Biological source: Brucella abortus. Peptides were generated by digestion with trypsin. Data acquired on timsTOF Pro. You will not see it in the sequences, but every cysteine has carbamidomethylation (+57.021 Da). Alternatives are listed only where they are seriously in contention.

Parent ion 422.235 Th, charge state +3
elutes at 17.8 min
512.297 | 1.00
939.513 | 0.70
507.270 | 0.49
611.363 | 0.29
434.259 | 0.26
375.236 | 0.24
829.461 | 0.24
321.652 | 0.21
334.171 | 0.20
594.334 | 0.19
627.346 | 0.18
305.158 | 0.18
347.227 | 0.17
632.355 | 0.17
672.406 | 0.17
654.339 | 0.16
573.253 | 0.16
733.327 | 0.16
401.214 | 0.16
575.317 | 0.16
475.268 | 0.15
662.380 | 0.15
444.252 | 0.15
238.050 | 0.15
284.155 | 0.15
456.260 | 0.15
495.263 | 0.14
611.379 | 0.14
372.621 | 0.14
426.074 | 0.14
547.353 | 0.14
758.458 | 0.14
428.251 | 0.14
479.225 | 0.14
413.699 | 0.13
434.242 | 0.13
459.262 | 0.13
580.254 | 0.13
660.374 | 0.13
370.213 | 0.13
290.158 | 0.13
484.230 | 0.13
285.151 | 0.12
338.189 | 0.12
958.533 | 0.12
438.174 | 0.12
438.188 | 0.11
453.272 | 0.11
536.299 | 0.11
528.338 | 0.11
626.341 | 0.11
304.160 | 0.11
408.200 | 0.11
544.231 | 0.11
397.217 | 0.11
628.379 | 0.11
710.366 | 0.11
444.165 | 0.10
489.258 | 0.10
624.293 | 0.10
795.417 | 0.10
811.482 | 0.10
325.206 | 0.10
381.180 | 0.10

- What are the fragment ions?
  290.158,b3-H2O
370.213,internal-AVQA
375.236,y3
489.258,b5-H2O
495.263,y4-NH3
507.270,b5
512.297,y4
594.334,y5-NH3
611.363,y5
626.341,a6
654.339,b6
829.461,y7
939.513,y8-H2O

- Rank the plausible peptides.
  HAVQAFVHTVR 99%

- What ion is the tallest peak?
  The ion observed at m/z 512.297 is y4. It represents the last 4 residues (HTVR), charge 1+.